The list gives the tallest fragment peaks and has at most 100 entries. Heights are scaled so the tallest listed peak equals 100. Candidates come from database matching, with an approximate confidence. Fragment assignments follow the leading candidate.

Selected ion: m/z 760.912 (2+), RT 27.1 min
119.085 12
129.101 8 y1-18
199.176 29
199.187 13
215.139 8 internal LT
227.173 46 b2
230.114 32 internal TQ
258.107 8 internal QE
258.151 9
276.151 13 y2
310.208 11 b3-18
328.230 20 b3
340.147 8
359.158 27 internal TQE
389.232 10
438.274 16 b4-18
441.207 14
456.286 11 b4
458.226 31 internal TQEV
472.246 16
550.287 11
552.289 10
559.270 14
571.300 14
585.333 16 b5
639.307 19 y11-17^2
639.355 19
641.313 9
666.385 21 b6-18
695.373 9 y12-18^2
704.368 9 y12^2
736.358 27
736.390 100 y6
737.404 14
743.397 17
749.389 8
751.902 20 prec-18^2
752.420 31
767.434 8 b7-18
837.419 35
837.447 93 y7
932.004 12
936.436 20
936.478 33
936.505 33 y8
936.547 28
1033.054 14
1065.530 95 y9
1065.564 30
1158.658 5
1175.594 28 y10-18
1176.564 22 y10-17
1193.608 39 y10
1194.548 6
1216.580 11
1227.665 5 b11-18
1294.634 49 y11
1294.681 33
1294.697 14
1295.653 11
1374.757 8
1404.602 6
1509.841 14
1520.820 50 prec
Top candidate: LLTQEVTPSYIEK - very strong, 99%
Mods: none
Calculated monoisotopic mass: 1519.8134 Da
Bonds covered: 8 of 12
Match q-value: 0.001
Precursor neutral mass: 1519.809 Da
Residues the ladder does not order: P8-I11, E12-K13

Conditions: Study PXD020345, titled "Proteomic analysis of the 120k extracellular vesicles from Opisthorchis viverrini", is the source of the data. This one is from Opisthorchis viverrini. The study characterises the proteome of purified 120k extracellular vesicles secreted by adult Opisthorchis viverrini liver flukes. The vesicles were split by sequential extraction into surface peptides released by trypsin shaving, intravesicular cargo proteins and membrane proteins. Cargo and membrane proteins were each run on a gel and cut into five slices. Vesicles from adult fluke culture medium purified by ultracentrifugation and an iodixanol gradient; trypsin shaving, sonication cargo release, Triton/SDS membrane solubilisation; in-gel digestion (5 slices); Eksigent nanoLC C18, TripleTOF 6600, positive mode, information-dependent acquisition. The sample: material: 120k extracellular vesicles from adult worm excretory/secretory products; medium: RPMI 1640 with 1% glucose; extract: surface peptides (trypsin shaving). Proteolysis was carried out with trypsin. The instrument used was TripleTOF 6600.